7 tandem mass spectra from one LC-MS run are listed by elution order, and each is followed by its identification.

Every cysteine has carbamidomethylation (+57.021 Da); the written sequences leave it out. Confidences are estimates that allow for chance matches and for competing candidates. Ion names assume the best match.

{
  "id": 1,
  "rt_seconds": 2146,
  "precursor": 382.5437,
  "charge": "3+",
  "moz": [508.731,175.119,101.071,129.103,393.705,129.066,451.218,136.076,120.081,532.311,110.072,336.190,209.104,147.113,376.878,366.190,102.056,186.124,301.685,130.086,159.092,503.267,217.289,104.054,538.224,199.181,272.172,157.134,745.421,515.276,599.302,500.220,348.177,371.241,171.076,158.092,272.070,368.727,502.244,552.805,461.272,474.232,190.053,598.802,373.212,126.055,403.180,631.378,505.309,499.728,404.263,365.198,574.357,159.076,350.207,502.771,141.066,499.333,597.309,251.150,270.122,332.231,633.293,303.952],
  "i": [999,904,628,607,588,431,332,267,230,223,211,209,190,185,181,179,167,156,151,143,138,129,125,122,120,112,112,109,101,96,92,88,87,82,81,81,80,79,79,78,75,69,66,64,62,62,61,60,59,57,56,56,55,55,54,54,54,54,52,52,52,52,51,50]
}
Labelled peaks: 147.113 is y1, 332.231 is y3, 461.272 is y4, 532.311 is y5, 631.378 is y6, 745.421 is y7, 373.212 is y7++, 129.103 is y1-H2O, 130.086 is y1-NH3, 515.276 is y5-NH3, 102.056 is a1
Top hit: ESAINVAEGKK
ID confidence: 0.90
Also possible: none close
Chemical formula: C48H84N14O18
Theoretical neutral mass: 1144.6088 Da
Bonds covered: 6 of 10
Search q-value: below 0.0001
Order not fixed by the main ion series: E1-I4, G9-K10

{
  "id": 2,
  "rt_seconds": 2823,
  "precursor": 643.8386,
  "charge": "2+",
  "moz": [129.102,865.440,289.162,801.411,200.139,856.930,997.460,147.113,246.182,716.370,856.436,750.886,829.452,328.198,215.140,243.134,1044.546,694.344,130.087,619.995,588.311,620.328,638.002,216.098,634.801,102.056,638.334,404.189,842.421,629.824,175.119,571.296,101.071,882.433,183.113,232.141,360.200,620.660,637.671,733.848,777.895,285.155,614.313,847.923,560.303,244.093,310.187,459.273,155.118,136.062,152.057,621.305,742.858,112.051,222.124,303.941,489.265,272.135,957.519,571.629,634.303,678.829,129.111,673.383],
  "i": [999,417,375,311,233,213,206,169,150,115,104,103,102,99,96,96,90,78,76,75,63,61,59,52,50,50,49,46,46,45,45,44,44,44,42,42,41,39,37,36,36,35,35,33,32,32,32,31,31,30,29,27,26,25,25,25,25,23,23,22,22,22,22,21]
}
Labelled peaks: 175.119 is y1, 232.141 is y2, 360.200 is y3, 459.273 is y4, 588.311 is y5, 716.370 is y6, 829.452 is y7, 957.519 is y8, 1044.546 is y9, 243.134 is b2, 215.140 is a2, 101.071 is Q immonium, 102.056 is E immonium
Top hit: LESQLQEVQGR
ID confidence: 0.90
Also possible: none close
Chemical formula: C53H91N17O20
Theoretical neutral mass: 1285.6626 Da
Bonds covered: 9 of 10
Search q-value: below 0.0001
Order not fixed by the main ion series: L1-E2

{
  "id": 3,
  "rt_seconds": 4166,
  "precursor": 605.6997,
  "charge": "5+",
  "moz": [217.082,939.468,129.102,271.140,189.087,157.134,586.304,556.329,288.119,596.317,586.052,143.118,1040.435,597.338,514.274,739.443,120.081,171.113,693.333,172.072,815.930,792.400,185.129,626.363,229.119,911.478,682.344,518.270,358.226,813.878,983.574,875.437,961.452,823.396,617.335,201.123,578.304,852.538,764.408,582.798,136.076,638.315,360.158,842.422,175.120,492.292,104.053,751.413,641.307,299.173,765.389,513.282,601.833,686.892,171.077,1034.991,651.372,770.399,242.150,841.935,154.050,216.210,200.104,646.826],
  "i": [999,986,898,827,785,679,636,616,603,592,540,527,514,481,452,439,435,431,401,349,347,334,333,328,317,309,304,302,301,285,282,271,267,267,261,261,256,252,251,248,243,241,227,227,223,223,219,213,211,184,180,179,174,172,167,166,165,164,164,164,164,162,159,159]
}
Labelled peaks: 175.120 is y1, 514.274 is y5, 582.798 is y11++, 646.826 is y12++, 682.344 is y13++, 961.452 is y18++, 641.307 is y18+++, 1034.991 is y19++, 823.396 is y23+++, 875.437 is y25+++, 217.082 is b2, 288.119 is b3, 638.315 is y12-NH3++, 189.087 is a2, 242.150 is internal-ALG, 104.053 is M immonium, 120.081 is F immonium
Top hit: SEALGVGDVKFPSEMNAQGDKVHNPAGNR
ID confidence: 0.90
Also possible: none close
Chemical formula: C127H202N40O44S
Theoretical neutral mass: 3023.4519 Da
Bonds covered: 11 of 28
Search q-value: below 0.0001
Order not fixed by the main ion series: S1-E2, G5-V6, G7-K10, P12-N16, G19-N24, P25-N28
Probable co-eluting peptide: EVMILITGAHK, 2+, precursor 606.35. Ions: 229.119 is b2, 360.158 is b3, 513.282 is y5, 626.363 is y6, 739.443 is y7, 983.574 is y9

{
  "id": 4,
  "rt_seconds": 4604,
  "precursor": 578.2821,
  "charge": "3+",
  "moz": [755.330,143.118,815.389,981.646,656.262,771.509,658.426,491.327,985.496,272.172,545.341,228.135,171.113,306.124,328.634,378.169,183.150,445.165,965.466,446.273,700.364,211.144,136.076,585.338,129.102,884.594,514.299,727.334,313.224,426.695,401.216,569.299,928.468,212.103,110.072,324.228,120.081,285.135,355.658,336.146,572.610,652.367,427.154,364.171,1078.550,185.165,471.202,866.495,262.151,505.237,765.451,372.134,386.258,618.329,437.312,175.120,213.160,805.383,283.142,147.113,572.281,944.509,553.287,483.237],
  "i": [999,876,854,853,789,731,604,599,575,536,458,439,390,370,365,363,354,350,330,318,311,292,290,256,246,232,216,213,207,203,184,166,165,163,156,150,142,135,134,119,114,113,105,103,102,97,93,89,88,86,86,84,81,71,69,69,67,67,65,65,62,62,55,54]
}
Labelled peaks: 175.120 is y1, 262.151 is y2, 505.237 is y4, 618.329 is y5, 928.468 is y7, 805.383 is b7, 727.334 is b12-H2O++, 572.281 is p-H2O+++, 572.610 is p-NH3+++, 110.072 is H immonium, 120.081 is F immonium, 136.076 is Y immonium
Top hit: HPEAQLEYFIQDSR
ID confidence: 0.90
Also possible: none close
Chemical formula: C77H113N21O25
Theoretical neutral mass: 1731.8216 Da
Bonds covered: 5 of 13
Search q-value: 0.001
Order not fixed by the main ion series: H1-E7, Y8-F9, Q11-D12

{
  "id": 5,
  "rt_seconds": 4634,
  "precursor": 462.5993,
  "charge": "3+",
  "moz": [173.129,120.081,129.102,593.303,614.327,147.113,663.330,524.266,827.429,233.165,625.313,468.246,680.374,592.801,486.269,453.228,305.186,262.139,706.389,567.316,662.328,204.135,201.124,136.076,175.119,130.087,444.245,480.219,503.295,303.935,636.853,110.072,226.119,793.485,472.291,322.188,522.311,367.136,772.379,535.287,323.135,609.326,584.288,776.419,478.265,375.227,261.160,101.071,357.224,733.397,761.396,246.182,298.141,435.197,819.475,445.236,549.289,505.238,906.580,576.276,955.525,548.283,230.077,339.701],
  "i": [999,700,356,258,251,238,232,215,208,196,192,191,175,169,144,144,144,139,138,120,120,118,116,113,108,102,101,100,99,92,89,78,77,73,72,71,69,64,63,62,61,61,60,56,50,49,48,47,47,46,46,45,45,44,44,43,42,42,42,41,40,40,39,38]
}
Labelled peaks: 147.113 is y1, 204.135 is y2, 305.186 is y3, 468.246 is y4, 567.316 is y5, 793.485 is y7, 906.580 is y8, 522.311 is y9++, 636.853 is y11++, 480.219 is b4, 593.303 is b5, 706.389 is b6, 819.475 is b7, 129.102 is y1-H2O, 130.087 is y1-NH3, 576.276 is b5-NH3, 367.136 is internal-NDH, 110.072 is H immonium, 136.076 is Y immonium
Top hit: INDHLLLVYTGK
ID confidence: 0.99
Also possible: none close
Chemical formula: C64H104N16O18
Theoretical neutral mass: 1384.7715 Da
Bonds covered: 10 of 11
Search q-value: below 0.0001
Order not fixed by the main ion series: N2-D3
Probable co-eluting peptide: RISEQFTAMFR, 3+, precursor 462.57. Ions: 175.119 is y1, 322.188 is y2, 357.224 is b3, 453.228 is y3, 486.269 is b4, 524.266 is y4, 614.327 is b5, 625.313 is y5, 761.396 is b6, 772.379 is y6

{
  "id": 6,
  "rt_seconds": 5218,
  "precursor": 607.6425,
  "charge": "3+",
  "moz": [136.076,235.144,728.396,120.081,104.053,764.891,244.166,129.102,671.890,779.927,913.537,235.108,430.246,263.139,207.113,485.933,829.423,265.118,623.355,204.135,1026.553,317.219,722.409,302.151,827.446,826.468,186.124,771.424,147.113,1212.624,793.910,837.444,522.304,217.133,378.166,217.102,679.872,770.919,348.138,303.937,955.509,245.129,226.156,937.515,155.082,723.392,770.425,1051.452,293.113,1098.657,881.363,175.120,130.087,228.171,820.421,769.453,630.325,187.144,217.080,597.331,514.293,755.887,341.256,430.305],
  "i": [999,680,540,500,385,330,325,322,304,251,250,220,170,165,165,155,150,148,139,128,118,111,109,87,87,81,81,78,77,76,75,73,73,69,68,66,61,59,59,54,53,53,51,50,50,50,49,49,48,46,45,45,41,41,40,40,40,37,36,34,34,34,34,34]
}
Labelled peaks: 147.113 is y1, 244.166 is y2, 769.453 is y7, 826.468 is y8, 955.509 is y9, 1026.553 is y10, 679.872 is y13++, 728.396 is y14++, 485.933 is y14+++, 793.910 is y15++, 235.108 is b2, 129.102 is y1-H2O, 130.087 is y1-NH3, 226.156 is y2-H2O, 348.138 is b3-H2O, 207.113 is a2, 302.151 is internal-PGF, 430.246 is internal-PGFK, 630.325 is internal-PGFKAE, 104.053 is M immonium, 120.081 is F immonium
Top hit: FSMPGFKAEGPEVSLPK
ID confidence: 0.90
Also possible: none close
Chemical formula: C84H129N19O24S
Theoretical neutral mass: 1819.9179 Da
Bonds covered: 9 of 16
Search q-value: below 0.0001
Order not fixed by the main ion series: F1-S2, G5-K7, P11-L15
Probable co-eluting peptide: YESDRTELGFTSFIR, 3+, precursor 607.63. Ions: 175.120 is y1, 293.113 is b2, 522.304 is y4, 623.355 is y5, 770.425 is y6, 827.446 is y7, 881.363 is b7

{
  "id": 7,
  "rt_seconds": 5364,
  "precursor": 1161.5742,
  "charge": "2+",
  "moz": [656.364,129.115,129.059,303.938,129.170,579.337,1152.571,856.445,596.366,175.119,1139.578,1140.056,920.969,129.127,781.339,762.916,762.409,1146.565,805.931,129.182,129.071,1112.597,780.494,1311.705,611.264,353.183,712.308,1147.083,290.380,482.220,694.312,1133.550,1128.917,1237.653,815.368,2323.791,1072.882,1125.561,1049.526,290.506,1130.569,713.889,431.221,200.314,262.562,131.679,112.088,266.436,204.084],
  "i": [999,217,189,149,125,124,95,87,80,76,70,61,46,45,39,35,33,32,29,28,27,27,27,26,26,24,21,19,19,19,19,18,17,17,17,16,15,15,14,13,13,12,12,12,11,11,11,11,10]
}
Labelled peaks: 175.119 is y1, 596.366 is y5, 780.494 is y7, 1311.705 is y12, 656.364 is y12++, 713.889 is y13++, 762.409 is y14++, 805.931 is y15++, 856.445 is y16++, 920.969 is y17++, 1049.526 is y19++, 353.183 is b3, 482.220 is b4, 611.264 is b5, 712.308 is b6, 579.337 is y5-NH3, 1237.653 is y11-NH3, 694.312 is b6-H2O, 781.339 is b7-H2O, 1152.571 is p-H2O++, 112.088 is R-NH3 immonium, 129.115 is R immonium, 762.916 is y14++ 13C
Top hit: [-17.0265]-QLQEETSPDGIMTEALPPARR
ID confidence: 0.99
Also possible: none close
Chemical formula: C98H160N28O35S
Theoretical neutral mass: 2321.1322 Da
Bonds covered: 11 of 20
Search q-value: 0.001
Order not fixed by the main ion series: Q1-L2, G10-E14, A15-L16, P17-R20

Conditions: Species sampled: Mus musculus. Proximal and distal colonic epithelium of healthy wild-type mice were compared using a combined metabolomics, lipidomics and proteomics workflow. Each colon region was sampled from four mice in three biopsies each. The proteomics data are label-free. Sample details: genotype: wild type; health: healthy. Proteins were subjected to digestion with trypsin. Mass spectrometer: Q Exactive HF-X. Fragmentation method: HCD.